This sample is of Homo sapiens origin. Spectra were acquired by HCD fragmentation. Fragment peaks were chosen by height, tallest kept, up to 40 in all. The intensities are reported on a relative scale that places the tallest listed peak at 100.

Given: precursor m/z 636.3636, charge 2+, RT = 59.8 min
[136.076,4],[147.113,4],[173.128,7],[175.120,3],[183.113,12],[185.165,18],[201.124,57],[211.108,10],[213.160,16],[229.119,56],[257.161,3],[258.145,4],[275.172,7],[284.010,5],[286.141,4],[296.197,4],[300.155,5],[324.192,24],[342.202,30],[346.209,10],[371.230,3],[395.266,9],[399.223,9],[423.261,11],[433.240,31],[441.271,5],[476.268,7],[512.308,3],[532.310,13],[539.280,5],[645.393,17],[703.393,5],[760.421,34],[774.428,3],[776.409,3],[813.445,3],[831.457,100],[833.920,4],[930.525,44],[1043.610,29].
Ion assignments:
y1+: 147.113
y2+: 275.172
y3+: 346.209
y4+: 433.240
y5+: 532.310
y6+: 645.393
y7+: 760.421
y8+: 831.457
y9+: 930.525
y10+: 1043.610
b2+: 229.119
b3+: 342.202
b4+: 441.271
b5+: 512.308
y2-H2O+: 257.161
y2-NH3+: 258.145
y8-H2O+: 813.445
b2-H2O+: 211.108
b3-H2O+: 324.192
b4-H2O+: 423.261
a2+: 201.124
internal VL-CO: 185.165
internal VL: 213.160
internal VAD: 286.141
internal ADL: 300.155
internal LVSA: 371.230
internal LVAD: 399.223
Likeliest peptide: EVLVADLVSAQK 99%
Molecular formula: C56H98N14O19
Theoretical neutral mass: 1270.7133 Da
Error: -0.5 ppm
Intensity explained: 88%
Precursor neutral mass: 1270.713 Da
Stretches of unproven order: E1-V2